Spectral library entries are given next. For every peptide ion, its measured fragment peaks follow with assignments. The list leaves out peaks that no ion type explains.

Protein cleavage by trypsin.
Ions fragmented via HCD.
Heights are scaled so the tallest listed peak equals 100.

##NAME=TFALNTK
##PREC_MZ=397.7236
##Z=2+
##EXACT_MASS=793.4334
m/z (Th);Int.;annotation
84.080;38;imm. K-17
86.096;47;imm. L/I
87.055;8;imm. N
120.080;55;imm. F
129.102;42;y1-18
130.086;14;y1-17
147.112;20;y1
157.133;7;internal AL-28
185.128;6;internal AL
216.098;5;internal NT
219.111;4;internal FA
221.128;100;a2
248.161;15;y2
249.123;12;b2
299.172;8;internal ALN
344.189;5;y3-18
345.171;4;y3-17
362.203;21;y3
475.289;11;y4
546.324;55;y5
693.391;11;y6
Assignment confidence: 99%

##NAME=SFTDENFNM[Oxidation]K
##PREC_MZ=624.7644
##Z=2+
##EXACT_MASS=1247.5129
m/z (Th);Int.;annotation
130.087;7;y1-17
147.113;13;y1
207.113;100;a2
235.108;29;b2
294.150;8;y2
408.189;14;y3
555.251;8;y4
669.296;8;y5
849.372;11;y7-64
950.418;10;y8-64
1014.412;14;y8
Assignment confidence: 99%

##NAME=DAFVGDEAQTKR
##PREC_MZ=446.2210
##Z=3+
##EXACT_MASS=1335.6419
m/z (Th);Int.;annotation
159.076;100;a2
173.055;18;internal GD
175.119;54;y1
187.071;54;b2
272.124;16;internal VGD
302.099;19;internal GDE
302.183;19;y5(2+)
334.139;21;b3
357.699;28;y6-18(2+)
366.704;30;y6(2+)
452.728;75;y8(2+)
502.263;30;y9(2+)
532.323;30;y4
603.355;66;y5
732.400;32;y6
887.428;14;y8-17
904.447;100;y8
Assignment confidence: 99%

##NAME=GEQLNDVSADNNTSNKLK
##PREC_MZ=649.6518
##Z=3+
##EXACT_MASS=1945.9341
m/z (Th);Int.;annotation
159.076;88;a2
187.072;78;b2
187.109;20;internal VS
214.156;24;internal QL-28
230.078;48;internal ND
242.149;24;internal QL
258.109;18;internal EQ
315.131;56;b3
329.143;29;internal NDV
343.163;35;internal LND
517.265;22;y9(2+)
596.305;44;y11(2+)
645.839;29;y12(2+)
760.375;18;y14(2+)
804.457;19;y7
816.904;26;y15(2+)
825.378;17;b8-18
872.439;18;y16-17(2+)
918.500;27;y8
1104.560;35;y10
1191.595;100;y11
Assignment confidence: 99%